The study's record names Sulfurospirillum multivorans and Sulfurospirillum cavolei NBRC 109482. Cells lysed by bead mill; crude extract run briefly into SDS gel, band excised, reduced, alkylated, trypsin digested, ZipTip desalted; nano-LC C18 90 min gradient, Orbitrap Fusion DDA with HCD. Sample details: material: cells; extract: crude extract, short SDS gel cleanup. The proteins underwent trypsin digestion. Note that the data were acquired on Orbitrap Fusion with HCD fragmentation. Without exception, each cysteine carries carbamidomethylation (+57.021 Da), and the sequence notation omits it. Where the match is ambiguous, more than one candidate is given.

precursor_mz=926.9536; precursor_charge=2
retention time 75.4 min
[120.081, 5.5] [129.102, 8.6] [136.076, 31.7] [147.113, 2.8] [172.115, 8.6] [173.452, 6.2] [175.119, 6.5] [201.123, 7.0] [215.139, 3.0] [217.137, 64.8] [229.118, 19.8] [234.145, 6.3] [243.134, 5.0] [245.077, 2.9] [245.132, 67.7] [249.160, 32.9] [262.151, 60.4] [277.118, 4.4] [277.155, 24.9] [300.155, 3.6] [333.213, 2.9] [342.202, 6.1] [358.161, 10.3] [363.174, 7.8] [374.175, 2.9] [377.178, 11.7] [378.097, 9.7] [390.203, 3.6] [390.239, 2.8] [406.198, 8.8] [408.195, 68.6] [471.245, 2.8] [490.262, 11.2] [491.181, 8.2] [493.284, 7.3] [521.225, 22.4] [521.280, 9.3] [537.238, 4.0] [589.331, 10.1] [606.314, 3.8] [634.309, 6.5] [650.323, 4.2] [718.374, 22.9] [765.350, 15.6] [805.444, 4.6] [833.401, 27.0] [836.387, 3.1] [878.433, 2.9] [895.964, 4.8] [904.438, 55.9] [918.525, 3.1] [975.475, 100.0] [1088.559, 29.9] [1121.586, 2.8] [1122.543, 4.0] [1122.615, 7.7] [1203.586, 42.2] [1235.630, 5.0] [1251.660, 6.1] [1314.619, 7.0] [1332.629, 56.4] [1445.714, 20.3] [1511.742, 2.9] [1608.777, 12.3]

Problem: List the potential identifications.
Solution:
  MIYIEDIAADEVLDSR: 0.99

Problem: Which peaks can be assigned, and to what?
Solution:
y1 175.119
y2 262.151
y3 377.178
y4 490.262
y5 589.331
y6 718.374
y7 833.401
y8 904.438
y9 975.475
y10 1088.559
y11 1203.586
y12 1332.629
y13 1445.714
y14 1608.777
b2 245.132
b3 408.195
b4 521.280
b5 650.323
b6 765.350
b7 878.433
y12-18 1314.619
a2 217.137
a4 493.284
int. DI-28 201.123
int. IE-28 215.139
int. DI 229.118
int. IE 243.134
int. ED 245.077
int. IY-28 249.160
int. IY 277.155
int. DIA 300.155
int. EVL 342.202
int. IED 358.161
int. IYI 390.239
int. YIE 406.198
int. IEDI 471.245
int. YIED 521.225
immonium Y 136.076

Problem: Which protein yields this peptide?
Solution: Enolase (eno, A0A2D3WAQ2, Sulfurospirillum cavolei), residues 1 to 16; it is shared, with other genes numbering 1.

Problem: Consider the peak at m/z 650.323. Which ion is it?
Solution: m/z: 650.323 | Ion: b5 | Description: the first 5 residues (MIYIE), charge 1+

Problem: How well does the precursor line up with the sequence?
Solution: The m/z should be 926.9535 in theory, so the error is +0.1 ppm.

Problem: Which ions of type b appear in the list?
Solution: b2, b3, b4, b5, b6 and b7.